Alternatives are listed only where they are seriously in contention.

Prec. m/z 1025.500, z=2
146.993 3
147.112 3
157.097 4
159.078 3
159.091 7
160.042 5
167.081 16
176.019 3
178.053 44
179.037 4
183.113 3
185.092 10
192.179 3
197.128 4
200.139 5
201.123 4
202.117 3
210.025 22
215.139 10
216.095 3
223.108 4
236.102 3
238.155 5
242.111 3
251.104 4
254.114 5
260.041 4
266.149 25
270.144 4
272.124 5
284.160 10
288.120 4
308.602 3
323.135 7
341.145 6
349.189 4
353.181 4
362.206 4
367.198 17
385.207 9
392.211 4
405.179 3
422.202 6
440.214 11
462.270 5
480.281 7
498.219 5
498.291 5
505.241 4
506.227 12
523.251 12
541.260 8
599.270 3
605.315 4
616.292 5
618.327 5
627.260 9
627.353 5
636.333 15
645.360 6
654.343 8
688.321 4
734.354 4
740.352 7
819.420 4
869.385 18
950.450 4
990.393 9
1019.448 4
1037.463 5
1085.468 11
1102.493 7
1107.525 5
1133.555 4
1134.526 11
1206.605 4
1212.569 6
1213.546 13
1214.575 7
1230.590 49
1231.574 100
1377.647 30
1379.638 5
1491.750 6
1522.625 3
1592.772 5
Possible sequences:
- SSPSVTLFPPSSEELETN[Deamidated]K (prob. 0.60)
- anything else (prob. 0.40)
Observed mass: 2048.985 Da
Peak assignments: [(147.112, "y1 +K"), (605.315, "y5"), (734.354, "y6 +E"), (950.450, "y8 +SE"), (1037.463, "y9 +S"), (1134.526, "y10 +P"), (1231.574, "y11 +P"), (616.292, "y11^2"), (1491.750, "y13 +LF"), (1592.772, "y14 +T"), (272.124, "b3 +SSP"), (819.420, "b8"), (1019.448, "y9-H2O"), (1213.546, "y11-H2O"), (254.114, "b3-H2O"), (341.145, "b4-H2O"), (440.214, "b5-H2O"), (541.260, "b6-H2O"), (654.343, "b7-H2O"), (266.149, "internal PSV-H2O"), (284.160, "internal PSV"), (362.206, "internal TLF"), (385.207, "internal PSVT"), (498.219, "internal PPSSE"), (498.291, "internal PSVTL"), (627.260, "internal PPSSEE"), (645.360, "internal PSVTLF")]

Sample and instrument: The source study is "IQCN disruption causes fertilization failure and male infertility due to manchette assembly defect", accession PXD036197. The sample originates from Mus musculus. The sample: strain: C57BL/6J; material: testis; time: 8 weeks of age; extract: calmodulin immunoprecipitation eluate. For digestion, trypsin was used. Instrument = Q Exactive HF. Processing: isotope clusters collapsed and converted to charge 1; other peaks left as measured.